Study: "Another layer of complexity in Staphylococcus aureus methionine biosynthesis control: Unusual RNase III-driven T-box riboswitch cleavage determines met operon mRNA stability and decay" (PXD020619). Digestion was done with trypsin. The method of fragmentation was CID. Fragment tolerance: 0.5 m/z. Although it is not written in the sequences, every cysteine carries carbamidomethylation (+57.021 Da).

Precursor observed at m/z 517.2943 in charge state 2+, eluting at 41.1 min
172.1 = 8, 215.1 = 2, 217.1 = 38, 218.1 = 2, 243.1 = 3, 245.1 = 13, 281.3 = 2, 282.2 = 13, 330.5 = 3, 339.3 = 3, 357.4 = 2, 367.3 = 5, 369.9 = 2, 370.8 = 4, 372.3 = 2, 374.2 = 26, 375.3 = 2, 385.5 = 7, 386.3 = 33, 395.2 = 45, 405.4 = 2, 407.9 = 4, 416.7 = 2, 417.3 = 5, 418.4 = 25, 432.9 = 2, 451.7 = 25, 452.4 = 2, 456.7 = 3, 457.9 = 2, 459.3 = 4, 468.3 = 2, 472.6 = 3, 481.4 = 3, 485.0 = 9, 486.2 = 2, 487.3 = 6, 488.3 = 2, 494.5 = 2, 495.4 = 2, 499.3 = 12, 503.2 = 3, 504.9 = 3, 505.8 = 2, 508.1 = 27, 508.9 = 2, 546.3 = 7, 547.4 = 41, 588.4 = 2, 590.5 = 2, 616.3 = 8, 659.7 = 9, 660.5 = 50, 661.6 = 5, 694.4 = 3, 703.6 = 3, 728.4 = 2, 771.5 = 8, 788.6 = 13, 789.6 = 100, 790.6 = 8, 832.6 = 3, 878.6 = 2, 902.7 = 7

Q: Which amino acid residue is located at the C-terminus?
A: Arginine, symbol R.

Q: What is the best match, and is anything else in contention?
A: MIEIEK[Label:13C(6)15N(2)]PR[Label:13C(6)15N(4)]
Est. probability: 0.99

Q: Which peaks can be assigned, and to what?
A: 282.2 [y2], 418.4 [y3], 547.4 [y4], 660.5 [y5], 789.6 [y6], 395.2 [y6++], 902.7 [y7], 451.7 [y7++], 245.1 [b2], 374.2 [b3], 487.3 [b4], 616.3 [b5], 771.5 [y6-H2O], 386.3 [y6-H2O++], 217.1 [a2], 459.3 [a4], 588.4 [a5], 375.3 [b3 M+1], 488.3 [b4 M+1], 661.6 [y5 M+1], 790.6 [y6 M+1]